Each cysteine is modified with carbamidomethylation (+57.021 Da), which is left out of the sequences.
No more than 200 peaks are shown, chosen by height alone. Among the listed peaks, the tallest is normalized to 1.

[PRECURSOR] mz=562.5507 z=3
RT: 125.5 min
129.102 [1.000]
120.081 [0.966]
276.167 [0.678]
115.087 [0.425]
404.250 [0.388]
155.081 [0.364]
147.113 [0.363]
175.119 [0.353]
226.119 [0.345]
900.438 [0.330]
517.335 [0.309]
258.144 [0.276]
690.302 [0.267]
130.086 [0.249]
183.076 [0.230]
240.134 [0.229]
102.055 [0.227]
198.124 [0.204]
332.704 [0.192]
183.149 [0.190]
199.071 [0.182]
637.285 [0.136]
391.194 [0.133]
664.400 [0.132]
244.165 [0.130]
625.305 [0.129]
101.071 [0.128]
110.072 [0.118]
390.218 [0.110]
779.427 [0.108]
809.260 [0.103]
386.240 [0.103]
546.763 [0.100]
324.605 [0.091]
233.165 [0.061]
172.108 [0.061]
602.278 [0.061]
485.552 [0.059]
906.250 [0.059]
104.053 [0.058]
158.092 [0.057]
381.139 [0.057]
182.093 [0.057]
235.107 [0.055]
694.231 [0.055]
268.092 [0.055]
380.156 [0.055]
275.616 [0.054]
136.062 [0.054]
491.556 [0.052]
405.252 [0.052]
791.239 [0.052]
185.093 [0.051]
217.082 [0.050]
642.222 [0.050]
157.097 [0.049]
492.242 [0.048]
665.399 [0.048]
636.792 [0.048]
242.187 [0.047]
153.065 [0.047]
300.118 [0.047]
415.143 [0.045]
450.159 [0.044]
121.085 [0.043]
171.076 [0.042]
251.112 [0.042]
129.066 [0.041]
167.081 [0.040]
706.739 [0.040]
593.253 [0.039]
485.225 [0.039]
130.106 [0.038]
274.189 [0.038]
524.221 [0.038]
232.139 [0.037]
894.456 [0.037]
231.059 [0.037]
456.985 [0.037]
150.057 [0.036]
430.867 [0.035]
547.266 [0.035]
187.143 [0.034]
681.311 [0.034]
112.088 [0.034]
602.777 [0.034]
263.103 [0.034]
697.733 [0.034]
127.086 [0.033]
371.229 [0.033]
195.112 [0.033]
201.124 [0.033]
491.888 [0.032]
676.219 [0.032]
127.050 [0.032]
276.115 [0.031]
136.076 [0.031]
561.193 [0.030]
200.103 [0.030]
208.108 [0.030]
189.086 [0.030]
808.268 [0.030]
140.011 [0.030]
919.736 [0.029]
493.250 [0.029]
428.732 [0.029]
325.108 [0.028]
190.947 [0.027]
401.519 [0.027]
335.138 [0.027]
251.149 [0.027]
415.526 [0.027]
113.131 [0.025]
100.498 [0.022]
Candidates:
- QAS[Phospho]ES[Phospho]EDDFIKEK (0.99)
Mods: phosphorylation on S3 and phosphorylation on S5 | Formula: C64H102N16O33P2 | Cleavages seen: 7 of 12 | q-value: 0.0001 | Organism: Homo sapiens | Observed mass: 1684.630 Da | Residues the ladder does not order: Q1-A2, S3-E6, K11-E12
Fragment assignments: 147.113 = y1 | 404.250 = y3 | 517.335 = y4 | 664.400 = y5 | 332.704 = y5^2+ | 779.427 = y6 | 390.218 = y6^2+ | 894.456 = y7 | 200.103 = b2 | 129.102 = y1-H2O | 130.086 = y1-NH3 | 258.144 = y2-H2O | 386.240 = y3-H2O | 546.763 = y9-H3PO4^2+ | 182.093 = b2-H2O | 183.076 = b2-NH3 | 101.071 = a1 | 172.108 = a2 | 371.229 = internal-IKE | 102.055 = E immonium | 120.081 = F immonium | 121.085 = F immonium isotope | 130.106 = y1-H2O isotope | 405.252 = y3 isotope | 547.266 = y9-H3PO4^2+ isotope | 665.399 = y5 isotope

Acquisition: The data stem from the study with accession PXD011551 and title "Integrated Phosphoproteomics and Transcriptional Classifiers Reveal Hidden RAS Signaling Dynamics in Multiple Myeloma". Sample organism: Homo sapiens. Recorded for this sample: health: multiple myeloma; strain: AMO-1; extract: phosphopeptide enrichment (Fe3+-IMAC). Proteins were digested with trypsin. Acquisition: HCD on Q Exactive Plus.